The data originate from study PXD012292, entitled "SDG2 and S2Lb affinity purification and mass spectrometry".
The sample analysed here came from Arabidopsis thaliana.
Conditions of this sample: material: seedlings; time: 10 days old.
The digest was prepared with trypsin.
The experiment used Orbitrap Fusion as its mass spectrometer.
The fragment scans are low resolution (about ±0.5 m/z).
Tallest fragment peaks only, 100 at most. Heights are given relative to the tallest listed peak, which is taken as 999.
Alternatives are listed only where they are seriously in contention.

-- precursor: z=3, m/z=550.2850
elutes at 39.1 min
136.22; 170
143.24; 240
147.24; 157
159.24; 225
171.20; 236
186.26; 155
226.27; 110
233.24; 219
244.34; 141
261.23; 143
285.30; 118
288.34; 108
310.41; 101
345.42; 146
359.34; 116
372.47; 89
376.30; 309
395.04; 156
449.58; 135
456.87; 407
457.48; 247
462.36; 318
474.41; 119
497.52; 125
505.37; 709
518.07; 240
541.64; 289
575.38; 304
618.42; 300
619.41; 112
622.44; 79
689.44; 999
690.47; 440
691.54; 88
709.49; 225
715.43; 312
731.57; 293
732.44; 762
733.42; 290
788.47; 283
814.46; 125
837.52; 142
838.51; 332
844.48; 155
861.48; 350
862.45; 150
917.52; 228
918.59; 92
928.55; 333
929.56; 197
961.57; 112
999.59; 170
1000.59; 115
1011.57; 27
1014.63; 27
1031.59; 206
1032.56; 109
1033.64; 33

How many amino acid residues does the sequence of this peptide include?
14 amino acid residues.

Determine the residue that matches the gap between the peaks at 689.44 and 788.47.
Between the peaks lies a gap of 99.03, matching valine (V), for which the residue mass is 99.07.

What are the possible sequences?
RFASINVENIESNR, near certain

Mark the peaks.
288.34 (b5++), 345.42 (b6++), 376.30 (y3), 395.04 (b7++), 462.36 (b4), 505.37 (y4), 575.38 (b5), 618.42 (y5), 619.41 (y5 13C), 689.44 (b6), 690.47 (b6 13C), 715.43 (y6-NH3), 732.44 (y6), 733.42 (y6 13C), 788.47 (b7), 844.48 (y7-NH3), 861.48 (y7), 862.45 (y7 13C), 917.52 (b8), 918.59 (b8 13C), 1014.63 (b9-NH3), 1031.59 (b9), 1032.56 (b9 13C)